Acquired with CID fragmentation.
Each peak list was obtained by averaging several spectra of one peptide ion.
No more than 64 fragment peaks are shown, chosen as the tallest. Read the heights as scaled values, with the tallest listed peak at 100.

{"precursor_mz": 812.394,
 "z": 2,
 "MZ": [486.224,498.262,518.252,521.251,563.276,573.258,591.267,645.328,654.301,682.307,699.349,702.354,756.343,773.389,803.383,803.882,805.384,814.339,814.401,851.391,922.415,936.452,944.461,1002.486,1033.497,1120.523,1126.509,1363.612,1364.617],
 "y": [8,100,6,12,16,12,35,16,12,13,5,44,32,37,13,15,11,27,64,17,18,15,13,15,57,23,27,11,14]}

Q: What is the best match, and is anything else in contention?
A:
1. LFGGESPYAGFPPER: 0.99

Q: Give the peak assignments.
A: 486.22 = b5-H2O+, 498.26 = y4+, 563.28 = a6+, 573.26 = b6-H2O+, 591.27 = b6+, 645.33 = y5+, 682.31 = y13++, 702.35 = y6+, 756.34 = y7-NH3+, 773.39 = y7+, 803.38 = precursor-H2O++, 803.88 = precursor-NH3++, 851.39 = b8+, 922.42 = b9+, 936.45 = y8+, 1033.50 = y9+, 1120.52 = y10+, 1126.51 = b11+, 1363.61 = y13+, 1364.62 = y13+ M+1